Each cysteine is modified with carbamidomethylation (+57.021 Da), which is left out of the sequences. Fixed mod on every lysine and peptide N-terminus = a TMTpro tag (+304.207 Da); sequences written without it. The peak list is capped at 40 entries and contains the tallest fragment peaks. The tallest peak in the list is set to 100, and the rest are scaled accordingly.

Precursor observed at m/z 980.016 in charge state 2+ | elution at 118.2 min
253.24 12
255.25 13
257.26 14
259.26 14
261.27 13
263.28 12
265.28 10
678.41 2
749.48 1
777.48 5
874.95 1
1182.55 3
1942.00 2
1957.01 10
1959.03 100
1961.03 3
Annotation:
- 1182.55: y7
- 678.41: b3
- 777.48: b4
- 749.48: a4
- 1959.03: precursor
Call: PLYVPQCGECK
Certainty: possible, 60%
Precursor neutral mass: 1958.017 Da

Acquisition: Material from Cricetulus griseus was analysed. Sample conditions: run type: fraction series; strain: CHO-K1 GS; material: cells; extract: tryptic peptides, high pH reversed-phase fraction; fraction: fraction 4. Cleavage enzyme: trypsin. MS used: timsTOF Pro.